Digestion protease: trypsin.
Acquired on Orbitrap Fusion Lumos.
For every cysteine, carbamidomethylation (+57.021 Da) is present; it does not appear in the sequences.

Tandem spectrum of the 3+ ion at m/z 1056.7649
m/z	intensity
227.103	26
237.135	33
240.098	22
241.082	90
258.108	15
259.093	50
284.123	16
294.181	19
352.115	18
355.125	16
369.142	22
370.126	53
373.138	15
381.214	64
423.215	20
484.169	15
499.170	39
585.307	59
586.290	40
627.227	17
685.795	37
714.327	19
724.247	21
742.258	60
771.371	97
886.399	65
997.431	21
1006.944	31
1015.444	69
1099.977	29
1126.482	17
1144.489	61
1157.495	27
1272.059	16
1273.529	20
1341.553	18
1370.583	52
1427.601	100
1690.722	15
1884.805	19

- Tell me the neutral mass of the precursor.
  3167.273 Da. Working: subtract the proton mass 1.00728 from the m/z, then multiply by 3.

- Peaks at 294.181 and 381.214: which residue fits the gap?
  Gap of 87.033 observed, consistent with residue mass 87.032 for serine (S).

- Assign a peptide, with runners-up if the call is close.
  [Gln->pyro-Glu]-QEEEQDLDGEKGPSSEGPEEEDGEGFSFK
ID confidence: 0.99
Close rivals: nothing close

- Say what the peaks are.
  {"y2": 294.181, "y3": 381.214, "y5": 585.307, "y7": 771.371, "y8": 886.399, "y9": 1015.444, "y10": 1144.489, "y11": 1273.529, "y12": 1370.583, "y12(2+)": 685.795, "y13": 1427.601, "y18": 1884.805, "y19(2+)": 1006.944, "y21(2+)": 1099.977, "y22(2+)": 1157.495, "b2": 241.082, "b3": 370.126, "b4": 499.170, "b5": 627.227, "b6": 742.258, "b12": 1341.553, "y9-H2O": 997.431, "y10-H2O": 1126.482, "b3-H2O": 352.115, "b6-H2O": 724.247, "int(PE)": 227.103, "int(EQ-H2O)": 240.098, "int(EQ)": 258.108, "int(EE)": 259.093, "int(EGP)": 284.123, "int(EQD-H2O)": 355.125, "int(EQD)": 373.138}

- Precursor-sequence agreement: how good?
  The m/z should be 1056.7690 in theory, so the error is -3.9 ppm.

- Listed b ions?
  b2, b3, b4, b5, b6 and b12.